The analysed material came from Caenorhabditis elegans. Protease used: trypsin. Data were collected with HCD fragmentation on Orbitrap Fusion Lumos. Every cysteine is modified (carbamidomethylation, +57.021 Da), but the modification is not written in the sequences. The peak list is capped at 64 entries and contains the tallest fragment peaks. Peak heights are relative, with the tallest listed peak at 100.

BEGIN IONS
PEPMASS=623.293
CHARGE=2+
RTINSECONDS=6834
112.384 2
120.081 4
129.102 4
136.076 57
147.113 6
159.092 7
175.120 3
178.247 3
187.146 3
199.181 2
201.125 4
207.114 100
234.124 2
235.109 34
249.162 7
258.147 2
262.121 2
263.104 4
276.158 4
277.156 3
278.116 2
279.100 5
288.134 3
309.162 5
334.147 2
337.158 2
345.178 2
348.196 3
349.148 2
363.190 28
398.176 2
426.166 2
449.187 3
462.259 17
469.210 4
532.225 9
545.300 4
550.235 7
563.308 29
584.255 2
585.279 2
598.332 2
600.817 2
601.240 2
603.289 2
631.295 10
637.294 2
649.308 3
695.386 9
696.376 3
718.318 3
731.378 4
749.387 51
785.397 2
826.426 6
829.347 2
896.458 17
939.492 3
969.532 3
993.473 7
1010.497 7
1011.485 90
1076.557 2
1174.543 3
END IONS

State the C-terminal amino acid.
K (lysine).

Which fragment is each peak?
y1 +K = 147.113 | y2 +E = 276.158 | y3 +S = 363.190 | y4 +V = 462.259 | y5 +T = 563.308 | y6 +W = 749.387 | y7 +F = 896.458 | y8 +N(+0.98) = 1011.485 | y9 +Y = 1174.543 | b2 +AY = 235.109 | y1-18 = 129.102 | y2-18 = 258.147 | y3-18 = 345.178 | y5-18 = 545.300 | y6-18 = 731.378 | y8-18 = 993.473 | a2 = 207.114 | internal-TV = 201.125 | internal-N(+0.98)F = 263.104 | internal-YN(+0.98) = 279.100 | internal-WT = 288.134 | internal-YN(+0.98)F = 426.166 | internal-N(+0.98)FW = 449.187 | internal-N(+0.98)FWT = 550.235 | imm(F) = 120.081 | imm(Y) = 136.076 | imm(W) = 159.092

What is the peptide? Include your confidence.
AYN(+0.98)FWTVSEK [0.99]

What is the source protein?
Vitellogenin-3 (vit-3, Q9N4J2), residues 1233 to 1242; number of other genes with the same peptide: 2.

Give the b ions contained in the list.
b2.

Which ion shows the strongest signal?
The ion at m/z 207.114 is a2, corresponding to the first 2 residues (AY), charge 1+, minus CO.

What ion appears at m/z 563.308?
m/z 563.308 is due to y5, that is, the last 5 residues (TVSEK), charge 1+.